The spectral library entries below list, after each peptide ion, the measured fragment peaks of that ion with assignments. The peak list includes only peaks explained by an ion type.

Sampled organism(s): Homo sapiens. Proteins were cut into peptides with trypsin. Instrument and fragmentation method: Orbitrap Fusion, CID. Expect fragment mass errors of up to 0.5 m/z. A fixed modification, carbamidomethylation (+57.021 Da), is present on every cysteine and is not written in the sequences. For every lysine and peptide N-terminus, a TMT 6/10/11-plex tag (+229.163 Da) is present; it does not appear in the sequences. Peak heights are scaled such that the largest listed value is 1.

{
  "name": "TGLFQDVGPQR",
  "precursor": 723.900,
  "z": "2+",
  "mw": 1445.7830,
  "data": [[331.3, 0.049, "b1"], [388.3, 0.051, "b2"], [457.3, 0.061, "y4"], [556.4, 1.000, "y5"], [648.3, 0.069, "b4"], [671.2, 0.086, "y6"], [715.7, 0.329, "precursor-NH3++"], [776.3, 0.074, "b5"], [874.4, 0.042, "b6-NH3"], [891.2, 0.751, "b6"]]
}
ID confidence: 99%

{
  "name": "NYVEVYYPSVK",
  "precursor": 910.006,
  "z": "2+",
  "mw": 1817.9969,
  "data": [[376.3, 0.220, "y1"], [507.3, 0.229, "b2"], [588.2, 0.247, "b3-H2O"], [606.3, 0.217, "b3"], [659.4, 0.910, "y4"], [735.5, 0.525, "b4"], [806.3, 0.110, "a5"], [817.3, 0.345, "b5-NH3"], [818.3, 0.119, "b5-NH3 13C"], [822.4, 0.615, "y5"], [834.3, 0.608, "b5"], [901.2, 0.500, "precursor-H2O++"], [985.4, 1.000, "y6"], [986.5, 0.168, "y6 13C"], [997.4, 0.728, "b6"], [1084.4, 0.263, "y7"], [1160.2, 0.543, "b7"], [1161.1, 0.174, "b7 13C"], [1213.4, 0.363, "y8"], [1214.3, 0.307, "y8 13C"], [1312.5, 0.163, "y9"]]
}
ID confidence: 99%